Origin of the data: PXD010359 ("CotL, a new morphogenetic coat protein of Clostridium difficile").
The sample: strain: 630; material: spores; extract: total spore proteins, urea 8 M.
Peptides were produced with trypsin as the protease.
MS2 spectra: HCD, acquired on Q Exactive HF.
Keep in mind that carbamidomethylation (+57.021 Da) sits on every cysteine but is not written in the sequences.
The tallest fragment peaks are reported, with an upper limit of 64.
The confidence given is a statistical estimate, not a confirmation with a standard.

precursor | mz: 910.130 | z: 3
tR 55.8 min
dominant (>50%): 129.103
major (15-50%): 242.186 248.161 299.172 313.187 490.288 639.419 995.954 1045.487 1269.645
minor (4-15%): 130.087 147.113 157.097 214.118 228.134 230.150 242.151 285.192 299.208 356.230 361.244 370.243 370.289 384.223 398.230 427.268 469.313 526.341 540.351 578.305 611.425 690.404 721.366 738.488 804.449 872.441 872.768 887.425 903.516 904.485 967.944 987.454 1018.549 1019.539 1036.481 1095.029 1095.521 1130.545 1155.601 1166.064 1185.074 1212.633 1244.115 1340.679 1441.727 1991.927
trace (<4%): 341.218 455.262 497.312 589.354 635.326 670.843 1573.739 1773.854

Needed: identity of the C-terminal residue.
Residue: lysine (K).

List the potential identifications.
IKGVAAVVGCSNMTAGGHDVNTVELTK
Estimated confidence: 99%

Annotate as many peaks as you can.
y1 147.11; y2 248.16; y3 361.24; y4 490.29; y5 589.35; y6 690.40; y7 804.45; y8 903.52; y9 1018.55; y10 1155.60; y10^2 578.31; y11 1212.63; y12 1269.65; y12^2 635.33; y13 1340.68; y13^2 670.84; y14 1441.73; y14^2 721.37; y17 1773.85; y17^2 887.43; y19^2 995.95; y20^2 1045.49; y21^2 1095.03; y22^2 1130.55; y23^2 1166.06; y26^3 872.44; b2 242.19; b3 299.21; b5 469.31; b6 540.35; b7 639.42; b8 738.49; y1-H2O 129.10; y1-NH3 130.09; y2-H2O 230.15; y20-H2O^2 1036.48; a7 611.43; int. GV 157.10; int. VN 214.12; int. GVA 228.13; int. VAA 242.15; int. KGV 285.19; int. GVAA 299.17; int. VAAV 341.22; int. KGVA 356.23; y26^3 M+1 872.77; y21^2 M+1 1095.52